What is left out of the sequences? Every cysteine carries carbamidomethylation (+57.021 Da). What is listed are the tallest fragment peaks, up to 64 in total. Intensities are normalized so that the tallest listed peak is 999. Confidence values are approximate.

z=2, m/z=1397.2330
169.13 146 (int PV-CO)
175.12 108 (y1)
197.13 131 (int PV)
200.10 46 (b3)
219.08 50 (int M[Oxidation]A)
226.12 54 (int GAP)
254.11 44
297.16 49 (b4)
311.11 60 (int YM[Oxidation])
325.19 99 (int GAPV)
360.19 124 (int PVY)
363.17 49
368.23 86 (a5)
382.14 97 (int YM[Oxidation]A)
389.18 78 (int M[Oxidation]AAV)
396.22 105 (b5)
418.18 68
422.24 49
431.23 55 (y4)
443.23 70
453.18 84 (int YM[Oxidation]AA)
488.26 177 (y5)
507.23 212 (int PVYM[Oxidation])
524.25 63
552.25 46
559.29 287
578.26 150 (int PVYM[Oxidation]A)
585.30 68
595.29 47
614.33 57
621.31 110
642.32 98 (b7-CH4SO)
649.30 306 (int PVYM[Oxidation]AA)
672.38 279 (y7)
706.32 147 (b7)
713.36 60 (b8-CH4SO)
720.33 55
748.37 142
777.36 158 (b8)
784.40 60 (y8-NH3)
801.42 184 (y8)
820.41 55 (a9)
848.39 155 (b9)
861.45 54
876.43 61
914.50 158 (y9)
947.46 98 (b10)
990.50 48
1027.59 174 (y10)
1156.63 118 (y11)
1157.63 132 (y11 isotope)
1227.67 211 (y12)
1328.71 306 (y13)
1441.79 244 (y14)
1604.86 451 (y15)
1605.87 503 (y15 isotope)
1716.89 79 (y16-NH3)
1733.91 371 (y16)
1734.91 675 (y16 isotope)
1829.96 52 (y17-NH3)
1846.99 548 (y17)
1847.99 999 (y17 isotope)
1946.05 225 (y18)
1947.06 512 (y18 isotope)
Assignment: AGAPVYM[Oxidation]AAVLEYLTAEILELAGNAAR - high
Mods: oxidation on M7 | Theoretical neutral mass: 2792.4419 Da | Mass error: +3.4 ppm | Measured neutral mass: 2792.451 Da

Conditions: The sample was taken from Homo sapiens. Sample details: clinical group: histologically normal; time: adult; material: natural killer cells; extract: basic reversed-phase peptide fractionation; method: basic reversed-phase fractionation, LTQ Orbitrap Elite; fraction: 19. The method of fragmentation was HCD.